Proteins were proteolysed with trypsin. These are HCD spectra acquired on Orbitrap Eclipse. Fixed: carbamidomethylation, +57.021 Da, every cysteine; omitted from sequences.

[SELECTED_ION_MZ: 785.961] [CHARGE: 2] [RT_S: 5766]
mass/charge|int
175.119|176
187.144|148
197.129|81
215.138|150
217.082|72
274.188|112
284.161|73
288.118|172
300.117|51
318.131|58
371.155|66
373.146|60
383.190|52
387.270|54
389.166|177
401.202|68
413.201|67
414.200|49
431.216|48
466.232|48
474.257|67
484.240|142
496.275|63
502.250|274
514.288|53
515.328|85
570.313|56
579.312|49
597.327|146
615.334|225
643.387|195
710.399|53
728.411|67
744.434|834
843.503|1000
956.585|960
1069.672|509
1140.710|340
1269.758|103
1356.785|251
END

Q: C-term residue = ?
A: R = arginine.

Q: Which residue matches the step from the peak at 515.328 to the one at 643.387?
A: Spacing 128.059 -> glutamine (Q), residue mass 128.059.

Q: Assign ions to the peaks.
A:
m/z 175.12: y1
m/z 187.14: a2
m/z 197.13: b2-H2O
m/z 215.14: b2
m/z 217.08: int(SE)
m/z 274.19: y2
m/z 284.16: b3-H2O
m/z 288.12: int(SEA)
m/z 300.12: int(TSE-H2O)
m/z 318.13: int(TSE)
m/z 387.27: y3
m/z 389.17: int(TSEA)
m/z 401.20: int(SEAL)
m/z 413.20: b4-H2O
m/z 431.22: b4
m/z 474.26: a5
m/z 484.24: b5-H2O
m/z 502.25: b5
m/z 515.33: y4
m/z 597.33: b6-H2O
m/z 615.33: b6
m/z 643.39: y5
m/z 710.40: b7-H2O
m/z 728.41: b7
m/z 744.43: y6
m/z 843.50: y7
m/z 956.59: y8
m/z 1069.67: y9
m/z 1140.71: y10
m/z 1269.76: y11
m/z 1356.79: y12

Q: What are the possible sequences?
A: ITSEALLVTQQLVR 99%

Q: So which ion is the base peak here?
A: m/z 843.503: y7, the last 7 residues (VTQQLVR), charge 1+.

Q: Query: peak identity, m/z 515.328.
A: m/z 515.328 is identified as y4, representing the last 4 residues (QLVR), charge 1+.

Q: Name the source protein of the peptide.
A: Cullin-associated NEDD8-dissociated protein 1 isoform X2 (Cand1, A0A9J7F529), residues 535 to 548; number of other genes with the same peptide: 1.